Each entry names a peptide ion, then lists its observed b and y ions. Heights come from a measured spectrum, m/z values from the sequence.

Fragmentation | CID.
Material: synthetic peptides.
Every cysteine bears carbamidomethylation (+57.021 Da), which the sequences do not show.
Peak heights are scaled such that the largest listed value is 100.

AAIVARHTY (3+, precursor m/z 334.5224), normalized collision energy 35
* 143.081 [10] b2
* 283.129 [1] y2
* 373.701 [12] y6++
* 420.188 [2] y3
* 430.243 [100] y7++
* 465.761 [29] y8++

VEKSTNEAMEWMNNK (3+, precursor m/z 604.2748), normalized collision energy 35
* 229.118 [9] b2
* 261.156 [11] y2
* 273.150 [1] b5++
* 330.172 [3] b6++
* 346.663 [12] y5++
* 357.213 [9] b3
* 375.199 [46] y3
* 394.693 [9] b7++
* 411.184 [10] y6++
* 430.211 [53] b8++
* 444.245 [3] b4
* 476.704 [24] y7++
* 495.732 [46] b9++
* 506.239 [58] y4
* 512.223 [10] y8++
* 545.293 [4] b5
* 560.253 [100] b10++
* 576.744 [22] y9++
* 633.766 [2] y10++
* 653.293 [44] b11++
* 659.336 [8] b6
* 684.290 [7] y11++
* 692.318 [92] y5
* 718.813 [33] b12++
* 727.806 [7] y12++
* 775.834 [16] b13++
* 788.378 [15] b7
* 791.853 [36] y13++
* 821.361 [78] y6
* 832.856 [47] b14++
* 856.374 [6] y14++
* 859.416 [28] b8
* 952.402 [37] y7
* 990.456 [19] b9
* 1023.439 [8] y8
* 1119.499 [12] b10

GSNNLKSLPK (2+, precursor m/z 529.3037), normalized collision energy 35
* 244.166 [100] y2
* 259.104 [1] b3
* 357.250 [16] y3
* 373.147 [8] b4
* 400.255 [10] y7++
* 407.725 [2] b8++
* 444.282 [55] y4
* 456.251 [3] b9++
* 457.277 [59] y8++
* 486.231 [28] b5
* 500.793 [20] y9++
* 572.377 [54] y5
* 614.326 [7] b6
* 685.461 [28] y6
* 701.358 [10] b7
* 799.504 [18] y7
* 814.442 [86] b8
* 911.495 [5] b9
* 913.547 [6] y8

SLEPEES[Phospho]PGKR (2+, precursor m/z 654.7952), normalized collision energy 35
* 201.123 [5] b2
* 303.214 [1] y2
* 312.647 [1] y5++
* 330.166 [7] b3
* 441.689 [43] y7++
* 457.288 [22] y4
* 490.216 [100] y8++
* 554.737 [3] y9++
* 556.261 [3] b5
* 611.279 [2] y10++
* 624.286 [11] y5
* 685.304 [4] b6
* 753.329 [1] y6
* 852.302 [2] b7
* 882.372 [5] y7
* 979.424 [31] y8
* 1134.471 [5] b10

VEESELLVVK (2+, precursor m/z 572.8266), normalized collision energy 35
* 229.118 [38] b2
* 246.181 [11] y2
* 345.250 [17] y3
* 358.161 [9] b3
* 445.193 [3] b4
* 458.334 [16] y4
* 523.292 [5] y9++
* 687.320 [6] b6
* 700.460 [9] y6
* 787.492 [32] y7
* 800.404 [9] b7
* 899.472 [12] b8
* 916.535 [100] y8
* 998.540 [8] b9
* 1045.578 [7] y9

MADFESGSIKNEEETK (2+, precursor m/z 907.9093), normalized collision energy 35
* 318.112 [9] b3
* 377.203 [3] y3
* 465.180 [2] b4
* 506.246 [10] y4
* 594.223 [7] b5
* 611.302 [12] y11++
* 635.288 [6] y5
* 675.823 [3] y12++
* 681.255 [4] b6
* 719.811 [3] b13++
* 738.276 [3] b7
* 749.331 [100] y6
* 784.333 [1] b14++
* 806.870 [41] y14++
* 825.308 [6] b8
* 834.857 [4] b15++
* 842.389 [12] y15++
* 877.426 [36] y7
* 938.392 [5] b9
* 990.510 [15] y8
* 1066.487 [2] b10
* 1077.542 [13] y9
* 1134.564 [31] y10
* 1180.530 [4] b11
* 1221.596 [55] y11
* 1309.573 [11] b12
* 1350.638 [12] y12
* 1438.615 [10] b13
* 1497.707 [3] y13
* 1567.658 [22] b14
* 1612.734 [2] y14
* 1668.706 [5] b15

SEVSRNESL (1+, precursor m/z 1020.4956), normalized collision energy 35
* 316.150 [2] b3
* 403.182 [3] b4
* 559.283 [27] b5
* 618.321 [5] y5
* 673.326 [14] b6
* 705.353 [7] y6
* 802.369 [84] b7
* 804.421 [100] y7
* 889.401 [19] b8
* 933.464 [1] y8